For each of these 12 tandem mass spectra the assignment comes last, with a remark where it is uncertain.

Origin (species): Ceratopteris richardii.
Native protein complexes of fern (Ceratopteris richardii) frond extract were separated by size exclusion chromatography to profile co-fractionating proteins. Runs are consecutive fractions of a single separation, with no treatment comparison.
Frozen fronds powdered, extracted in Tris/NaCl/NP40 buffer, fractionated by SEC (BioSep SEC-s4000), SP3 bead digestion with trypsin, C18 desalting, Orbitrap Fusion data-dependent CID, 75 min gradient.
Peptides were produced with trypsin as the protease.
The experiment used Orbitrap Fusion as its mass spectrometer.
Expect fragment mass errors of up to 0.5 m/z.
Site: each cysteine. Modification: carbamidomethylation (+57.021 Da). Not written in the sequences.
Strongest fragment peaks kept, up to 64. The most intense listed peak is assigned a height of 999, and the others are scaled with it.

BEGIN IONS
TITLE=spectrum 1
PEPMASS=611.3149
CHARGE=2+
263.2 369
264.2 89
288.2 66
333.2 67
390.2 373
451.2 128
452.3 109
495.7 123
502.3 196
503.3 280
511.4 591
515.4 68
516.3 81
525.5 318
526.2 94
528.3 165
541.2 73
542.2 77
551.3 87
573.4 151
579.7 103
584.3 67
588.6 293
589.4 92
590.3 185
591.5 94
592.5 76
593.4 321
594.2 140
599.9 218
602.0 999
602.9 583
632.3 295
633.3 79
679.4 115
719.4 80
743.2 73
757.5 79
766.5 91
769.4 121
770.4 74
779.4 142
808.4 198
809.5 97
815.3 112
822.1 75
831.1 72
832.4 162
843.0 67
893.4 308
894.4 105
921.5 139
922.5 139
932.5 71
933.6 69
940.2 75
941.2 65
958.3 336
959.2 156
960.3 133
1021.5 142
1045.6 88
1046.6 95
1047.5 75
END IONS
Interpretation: SLQNFEIGGTR
Confidence in the match: 0.99
Interpreted peaks:
  333.2 y3
  390.2 y4
  503.3 y5
  511.4 y9(2+)
  590.3 b5
  591.5 b5 isotope
  602.0 precursor-18(2+)
  632.3 y6
  633.3 y6 isotope
  719.4 b6
  779.4 y7
  815.3 b7-17
  832.4 b7
  893.4 y8
  894.4 y8 isotope
  1021.5 y9
  1047.5 b10

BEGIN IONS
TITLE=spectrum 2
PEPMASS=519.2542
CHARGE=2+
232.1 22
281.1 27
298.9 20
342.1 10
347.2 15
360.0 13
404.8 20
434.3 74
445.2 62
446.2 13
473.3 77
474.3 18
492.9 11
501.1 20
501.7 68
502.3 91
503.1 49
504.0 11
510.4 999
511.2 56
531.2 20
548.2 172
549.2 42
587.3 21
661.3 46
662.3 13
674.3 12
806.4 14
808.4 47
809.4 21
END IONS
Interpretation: QTFINSDGR
Confidence in the match: 0.99
Interpreted peaks:
  232.1 y2
  347.2 y3
  404.8 y7(2+)
  434.3 y4
  473.3 b4-17
  474.3 b4-17 isotope
  510.4 precursor-18(2+)
  548.2 y5
  549.2 y5 isotope
  587.3 b5-17
  661.3 y6
  662.3 y6 isotope
  806.4 b7
  808.4 y7
  809.4 y7 isotope

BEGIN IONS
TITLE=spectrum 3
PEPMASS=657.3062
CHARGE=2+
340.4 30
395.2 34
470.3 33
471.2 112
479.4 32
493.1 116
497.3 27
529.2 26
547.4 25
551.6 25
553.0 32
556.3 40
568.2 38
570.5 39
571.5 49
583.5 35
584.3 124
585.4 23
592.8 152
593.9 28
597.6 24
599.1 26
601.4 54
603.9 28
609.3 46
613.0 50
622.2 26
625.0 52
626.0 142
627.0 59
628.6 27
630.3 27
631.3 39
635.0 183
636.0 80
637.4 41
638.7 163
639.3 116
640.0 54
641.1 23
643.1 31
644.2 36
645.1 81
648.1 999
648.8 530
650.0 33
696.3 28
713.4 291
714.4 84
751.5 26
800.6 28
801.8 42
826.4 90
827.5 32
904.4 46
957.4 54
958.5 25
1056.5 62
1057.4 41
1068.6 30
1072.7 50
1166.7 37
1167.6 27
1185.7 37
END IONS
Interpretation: QEVMLGYSDSGK
Confidence in the match: 0.50
Could also be: QEVMIGYSDSGK (prob. 0.50)
Interpreted peaks (first sequence):
  471.2 b4-17
  493.1 y5
  584.3 b5-17
  585.4 b5-17 isotope
  601.4 b5
  639.3 y6-17
  648.1 precursor-18(2+)
  696.3 y7-17
  713.4 y7
  714.4 y7 isotope
  826.4 y8
  827.5 y8 isotope
  957.4 y9
  958.5 y9 isotope
  1056.5 y10
  1057.4 y10 isotope

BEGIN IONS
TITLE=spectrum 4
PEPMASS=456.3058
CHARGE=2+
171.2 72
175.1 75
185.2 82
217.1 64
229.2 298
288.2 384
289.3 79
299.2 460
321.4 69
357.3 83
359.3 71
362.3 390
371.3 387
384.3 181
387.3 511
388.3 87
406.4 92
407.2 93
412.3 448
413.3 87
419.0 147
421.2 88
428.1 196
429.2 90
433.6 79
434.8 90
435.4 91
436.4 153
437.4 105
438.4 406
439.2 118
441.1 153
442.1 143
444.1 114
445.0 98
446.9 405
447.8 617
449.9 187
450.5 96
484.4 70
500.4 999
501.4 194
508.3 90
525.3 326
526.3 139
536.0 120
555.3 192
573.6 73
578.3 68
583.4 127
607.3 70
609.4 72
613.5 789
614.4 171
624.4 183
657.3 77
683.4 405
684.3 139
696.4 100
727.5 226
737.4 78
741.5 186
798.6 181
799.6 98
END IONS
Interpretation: LGQILVLR
Confidence in the match: 0.99
Interpreted peaks:
  171.2 b2
  175.1 y1
  288.2 y2
  299.2 b3
  371.3 y6(2+)
  384.3 a4
  387.3 y3
  388.3 y3 isotope
  412.3 b4
  413.3 b4 isotope
  447.8 precursor-18(2+)
  500.4 y4
  501.4 y4 isotope
  508.3 b5-17
  525.3 b5
  526.3 b5 isotope
  607.3 b6-17
  613.5 y5
  614.4 y5 isotope
  624.4 b6
  737.4 b7
  741.5 y6
  798.6 y7
  799.6 y7 isotope

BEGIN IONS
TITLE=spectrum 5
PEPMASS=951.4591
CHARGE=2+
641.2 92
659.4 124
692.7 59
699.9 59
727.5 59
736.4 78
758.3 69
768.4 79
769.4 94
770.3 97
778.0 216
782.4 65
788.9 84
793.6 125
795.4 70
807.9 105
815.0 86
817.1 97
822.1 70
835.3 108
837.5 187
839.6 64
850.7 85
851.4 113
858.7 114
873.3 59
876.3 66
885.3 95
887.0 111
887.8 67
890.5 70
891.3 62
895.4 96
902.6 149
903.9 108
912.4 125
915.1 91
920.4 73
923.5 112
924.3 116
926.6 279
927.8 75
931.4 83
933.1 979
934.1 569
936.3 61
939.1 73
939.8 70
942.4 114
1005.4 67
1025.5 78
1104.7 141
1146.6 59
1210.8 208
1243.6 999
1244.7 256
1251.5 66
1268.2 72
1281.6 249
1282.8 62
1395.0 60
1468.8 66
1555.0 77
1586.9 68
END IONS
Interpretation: DISGGTQPGAEVQEVSAEK
Confidence in the match: 0.90
Interpreted peaks:
  641.2 b7-18
  659.4 b7
  795.4 b9-18
  837.5 y17(2+)
  942.4 precursor-18(2+)
  1146.6 y11
  1243.6 y12
  1244.7 y12 isotope
  1468.8 b15
  1586.9 y16

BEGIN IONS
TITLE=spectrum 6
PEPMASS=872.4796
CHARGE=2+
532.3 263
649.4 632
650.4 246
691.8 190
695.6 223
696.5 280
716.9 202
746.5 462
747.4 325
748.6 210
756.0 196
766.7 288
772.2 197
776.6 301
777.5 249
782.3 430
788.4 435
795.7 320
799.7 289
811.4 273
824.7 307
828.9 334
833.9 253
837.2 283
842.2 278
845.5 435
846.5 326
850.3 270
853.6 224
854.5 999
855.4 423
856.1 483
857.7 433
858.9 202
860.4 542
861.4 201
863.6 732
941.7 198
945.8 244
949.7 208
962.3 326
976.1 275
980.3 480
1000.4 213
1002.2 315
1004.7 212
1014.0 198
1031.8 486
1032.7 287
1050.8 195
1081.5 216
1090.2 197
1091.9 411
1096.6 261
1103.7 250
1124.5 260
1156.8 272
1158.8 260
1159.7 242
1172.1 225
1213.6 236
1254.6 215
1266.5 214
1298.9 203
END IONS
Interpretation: LVEENGASVVTLASNLK
Confidence in the match: 0.90
Interpreted peaks:
  532.3 y5
  746.5 y7
  766.7 y15(2+)
  845.5 y8
  863.6 precursor-18(2+)
  1031.8 y10
  1032.7 y10 isotope
  1081.5 b11-18

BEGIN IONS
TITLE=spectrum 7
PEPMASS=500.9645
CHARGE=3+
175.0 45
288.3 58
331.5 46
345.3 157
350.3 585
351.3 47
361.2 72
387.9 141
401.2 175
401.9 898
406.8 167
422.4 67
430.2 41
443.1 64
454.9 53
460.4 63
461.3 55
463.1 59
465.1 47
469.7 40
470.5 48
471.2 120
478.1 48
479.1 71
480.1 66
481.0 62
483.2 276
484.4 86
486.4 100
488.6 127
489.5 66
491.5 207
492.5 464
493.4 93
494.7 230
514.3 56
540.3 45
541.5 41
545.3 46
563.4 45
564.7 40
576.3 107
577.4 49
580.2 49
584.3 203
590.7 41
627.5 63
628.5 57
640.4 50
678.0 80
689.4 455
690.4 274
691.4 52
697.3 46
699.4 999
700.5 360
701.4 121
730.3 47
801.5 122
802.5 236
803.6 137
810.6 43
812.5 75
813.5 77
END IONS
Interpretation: KGSVGFILPNLEVK
Confidence in the match: 0.99
Interpreted peaks:
  345.3 b7(2+)
  350.3 y6(2+)
  401.9 b8(2+)
  406.8 y7(2+)
  471.2 y4-17
  576.3 b6
  577.4 b6 isotope
  584.3 y5-18
  689.4 b7
  699.4 y6
  700.5 y6 isotope
  802.5 b8
  803.6 b8 isotope
  812.5 y7

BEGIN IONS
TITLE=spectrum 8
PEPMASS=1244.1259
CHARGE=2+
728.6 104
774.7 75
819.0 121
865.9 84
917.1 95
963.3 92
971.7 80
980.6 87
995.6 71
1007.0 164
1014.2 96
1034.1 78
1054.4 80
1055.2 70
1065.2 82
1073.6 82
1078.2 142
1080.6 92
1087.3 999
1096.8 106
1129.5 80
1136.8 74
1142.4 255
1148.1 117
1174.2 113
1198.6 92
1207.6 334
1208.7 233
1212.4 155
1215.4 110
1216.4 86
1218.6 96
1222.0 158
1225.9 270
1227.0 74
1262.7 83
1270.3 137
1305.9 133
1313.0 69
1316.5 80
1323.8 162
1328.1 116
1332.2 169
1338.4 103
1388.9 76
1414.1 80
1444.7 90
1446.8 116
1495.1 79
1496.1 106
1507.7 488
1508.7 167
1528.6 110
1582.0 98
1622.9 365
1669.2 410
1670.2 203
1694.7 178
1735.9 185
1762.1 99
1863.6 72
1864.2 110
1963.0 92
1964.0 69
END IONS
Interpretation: SNIPIVQIDPSFEGM[+15.9949]DGGPGSLIK
Confidence in the match: 0.90
Interpreted peaks:
  728.6 y8
  980.6 b9
  1087.3 y21(2+)
  1136.8 a11
  1323.8 y13
  1507.7 y15
  1508.7 y15 isotope
  1622.9 y16
  1735.9 y17
  1864.2 y18
  1963.0 y19
  1964.0 y19 isotope

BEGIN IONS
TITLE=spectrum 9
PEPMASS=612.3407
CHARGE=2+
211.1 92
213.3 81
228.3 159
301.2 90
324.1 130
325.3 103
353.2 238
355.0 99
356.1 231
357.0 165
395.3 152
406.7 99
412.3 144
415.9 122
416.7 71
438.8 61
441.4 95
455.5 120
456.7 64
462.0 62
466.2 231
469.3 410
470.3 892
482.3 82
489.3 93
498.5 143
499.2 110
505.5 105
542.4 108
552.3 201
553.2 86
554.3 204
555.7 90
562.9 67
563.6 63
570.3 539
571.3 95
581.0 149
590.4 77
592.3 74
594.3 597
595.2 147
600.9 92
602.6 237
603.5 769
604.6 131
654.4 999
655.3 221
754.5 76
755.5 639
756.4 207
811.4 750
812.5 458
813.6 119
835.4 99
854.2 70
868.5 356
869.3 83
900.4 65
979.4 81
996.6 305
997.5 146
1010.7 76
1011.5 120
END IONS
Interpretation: VQQITPPANQK
Confidence in the match: 0.99
Interpreted peaks:
  211.1 b2-17
  228.3 b2
  356.1 b3
  441.4 a4
  469.3 b4
  552.3 b5-18
  553.2 b5-18 isotope
  562.9 y10(2+)
  570.3 b5
  571.3 b5 isotope
  603.5 precursor-18(2+)
  654.4 y6
  655.3 y6 isotope
  755.5 y7
  756.4 y7 isotope
  835.4 b8
  868.5 y8
  869.3 y8 isotope
  996.6 y9
  997.5 y9 isotope

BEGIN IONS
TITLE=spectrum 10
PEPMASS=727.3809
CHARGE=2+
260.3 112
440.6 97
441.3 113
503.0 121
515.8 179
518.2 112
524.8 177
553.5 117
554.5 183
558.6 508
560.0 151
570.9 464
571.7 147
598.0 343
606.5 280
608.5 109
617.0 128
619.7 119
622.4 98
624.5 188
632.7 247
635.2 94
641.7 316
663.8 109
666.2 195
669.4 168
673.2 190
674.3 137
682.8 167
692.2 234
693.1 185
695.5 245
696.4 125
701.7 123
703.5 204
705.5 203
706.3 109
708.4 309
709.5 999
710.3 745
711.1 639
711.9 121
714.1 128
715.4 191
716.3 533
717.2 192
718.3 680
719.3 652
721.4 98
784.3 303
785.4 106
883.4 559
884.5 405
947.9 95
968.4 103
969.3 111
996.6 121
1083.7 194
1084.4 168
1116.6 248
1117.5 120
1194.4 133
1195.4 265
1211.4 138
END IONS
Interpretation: LEQSIVEHEELK
Confidence in the match: 0.99
Interpreted peaks:
  260.3 y2
  518.2 y4
  598.0 b10(2+)
  606.5 y10(2+)
  718.3 precursor-18(2+)
  784.3 y6
  785.4 y6 isotope
  883.4 y7
  884.5 y7 isotope
  996.6 y8
  1083.7 y9
  1194.4 b10
  1211.4 y10

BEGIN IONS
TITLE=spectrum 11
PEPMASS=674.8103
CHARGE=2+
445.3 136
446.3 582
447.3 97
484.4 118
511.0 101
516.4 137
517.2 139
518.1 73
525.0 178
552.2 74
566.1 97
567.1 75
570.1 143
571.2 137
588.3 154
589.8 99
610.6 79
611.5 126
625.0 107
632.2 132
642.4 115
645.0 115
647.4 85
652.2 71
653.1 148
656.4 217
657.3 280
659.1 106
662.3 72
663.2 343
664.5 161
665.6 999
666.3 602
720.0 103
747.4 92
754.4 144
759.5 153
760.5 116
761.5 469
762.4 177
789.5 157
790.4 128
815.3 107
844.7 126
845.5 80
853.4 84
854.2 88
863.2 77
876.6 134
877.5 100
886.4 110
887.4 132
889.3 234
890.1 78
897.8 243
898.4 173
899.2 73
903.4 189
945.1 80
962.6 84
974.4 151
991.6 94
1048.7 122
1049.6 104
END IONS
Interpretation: QSAADDPFAPSSR
Confidence in the match: 0.99
Interpreted peaks:
  446.3 y4
  447.3 y4 isotope
  517.2 y5
  588.3 b6
  665.6 precursor-18(2+)
  761.5 y7
  762.4 y7 isotope
  876.6 y8
  886.4 b9-17
  903.4 b9
  991.6 y9

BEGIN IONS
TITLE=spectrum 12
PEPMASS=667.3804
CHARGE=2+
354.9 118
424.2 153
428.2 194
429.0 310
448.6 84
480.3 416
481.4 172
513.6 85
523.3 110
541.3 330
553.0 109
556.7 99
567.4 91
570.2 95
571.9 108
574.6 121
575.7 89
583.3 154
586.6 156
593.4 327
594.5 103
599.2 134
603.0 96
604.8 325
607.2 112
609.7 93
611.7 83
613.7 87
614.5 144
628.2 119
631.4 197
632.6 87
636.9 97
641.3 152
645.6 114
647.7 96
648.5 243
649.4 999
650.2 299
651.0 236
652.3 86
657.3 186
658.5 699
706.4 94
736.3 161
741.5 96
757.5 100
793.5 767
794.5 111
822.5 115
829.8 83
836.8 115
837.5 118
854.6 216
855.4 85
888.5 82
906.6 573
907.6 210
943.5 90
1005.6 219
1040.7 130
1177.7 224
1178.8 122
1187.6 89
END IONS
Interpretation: GVGDVISLLWFK
Confidence in the match: 0.99
Interpreted peaks:
  428.2 b5
  480.3 y3
  481.4 y3 isotope
  523.3 b6-18
  541.3 b6
  593.4 y4
  594.5 y4 isotope
  658.5 precursor-18(2+)
  706.4 y5
  741.5 b8
  793.5 y6
  794.5 y6 isotope
  854.6 b9
  888.5 y7-18
  906.6 y7
  907.6 y7 isotope
  1005.6 y8
  1040.7 b10
  1177.7 y10
  1178.8 y10 isotope
  1187.6 b11